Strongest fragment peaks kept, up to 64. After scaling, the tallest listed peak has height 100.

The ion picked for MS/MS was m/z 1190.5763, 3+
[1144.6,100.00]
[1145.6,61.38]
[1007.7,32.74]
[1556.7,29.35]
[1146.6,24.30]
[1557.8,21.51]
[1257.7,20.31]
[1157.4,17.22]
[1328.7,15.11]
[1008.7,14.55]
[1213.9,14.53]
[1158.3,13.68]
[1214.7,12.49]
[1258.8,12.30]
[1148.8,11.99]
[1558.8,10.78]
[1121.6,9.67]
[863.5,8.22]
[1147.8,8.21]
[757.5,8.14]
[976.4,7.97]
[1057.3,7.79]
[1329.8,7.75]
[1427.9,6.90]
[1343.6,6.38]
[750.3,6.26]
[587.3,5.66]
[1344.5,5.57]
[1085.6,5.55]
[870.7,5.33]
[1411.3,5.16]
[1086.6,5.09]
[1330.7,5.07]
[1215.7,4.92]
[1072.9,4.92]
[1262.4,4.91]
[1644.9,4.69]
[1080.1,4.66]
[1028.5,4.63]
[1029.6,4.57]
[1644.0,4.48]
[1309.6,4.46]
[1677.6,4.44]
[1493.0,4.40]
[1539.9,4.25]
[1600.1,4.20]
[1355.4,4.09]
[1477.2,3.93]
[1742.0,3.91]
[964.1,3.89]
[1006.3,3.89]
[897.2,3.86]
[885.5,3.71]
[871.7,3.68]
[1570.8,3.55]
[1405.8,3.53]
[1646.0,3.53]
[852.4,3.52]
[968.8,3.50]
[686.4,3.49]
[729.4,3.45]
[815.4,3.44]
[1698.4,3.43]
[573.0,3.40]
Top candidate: AQEDDLKWVEENVPSSVTDVALPALLDSDEER (firm, 99%)
Chemical formula: C153H241N39O59
Monoisotopic mass: 3568.7057 Da
Matched intensity: 68%
Cleavages seen: 15 of 31
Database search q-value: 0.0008
Precursor neutral mass: 3568.707 Da
Annotation: 750.3 y6; 863.5 y7; 976.4 y8; 1144.6 y10; 573.0 y10²⁺; 1257.7 y11; 1328.7 y12; 1427.9 y13; 1644.0 y15; 1007.7 y19²⁺; 1057.3 y20²⁺; 1085.6 b9; 1214.7 b10; 1343.6 b11; 729.4 b12²⁺; 1556.7 b13; 964.1 b17²⁺; 1121.6 b20²⁺; 1157.4 b21²⁺; 1213.9 b22²⁺; 1262.4 b23²⁺; 1698.4 b31²⁺; 1145.6 y10 isotope; 1215.7 b10 isotope; 1258.8 y11 isotope; 1329.8 y12 isotope; 1344.5 b11 isotope; 1557.8 b13 isotope; 1644.9 y15 isotope

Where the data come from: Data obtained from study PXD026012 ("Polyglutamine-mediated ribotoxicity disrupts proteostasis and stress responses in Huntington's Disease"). Organisms in this study: Homo sapiens and Mus musculus. For digestion, trypsin was used. Fragment masses are of low resolution, good to about 0.5 m/z.